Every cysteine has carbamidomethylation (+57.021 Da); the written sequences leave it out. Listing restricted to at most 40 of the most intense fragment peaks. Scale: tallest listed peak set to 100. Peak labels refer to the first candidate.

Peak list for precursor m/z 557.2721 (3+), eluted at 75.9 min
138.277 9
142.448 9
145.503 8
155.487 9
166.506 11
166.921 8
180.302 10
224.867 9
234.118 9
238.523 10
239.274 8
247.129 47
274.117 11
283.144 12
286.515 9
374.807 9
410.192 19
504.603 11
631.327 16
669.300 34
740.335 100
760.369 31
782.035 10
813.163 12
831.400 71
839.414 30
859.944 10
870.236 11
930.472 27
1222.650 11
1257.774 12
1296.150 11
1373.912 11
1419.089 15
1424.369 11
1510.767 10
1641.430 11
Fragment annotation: 631.327 (y5), 760.369 (y6), 831.400 (y7), 930.472 (y8), 669.300 (b5), 740.335 (b6), 839.414 (b7)
Suggested sequence: ARYDYAVAEQCPVK (90%)
Chemical formula: C73H112N20O23S
Calculated mass: 1668.7930 Da
Bond coverage: 5 of 13
Protein match: Cytochrome b-c1 complex subunit 2, mitochondrial (QCR2, P07257)
Position in protein: 127-140
Specificity: one end was not made by the enzyme

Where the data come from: The sample was taken from Saccharomyces cerevisiae. Recorded for this sample: material: mitochondria (mitoplasts); genotype: wild type; extract: anti-succinyllysine enrichment. Digested with trypsin. These are HCD spectra acquired on LTQ Orbitrap Elite.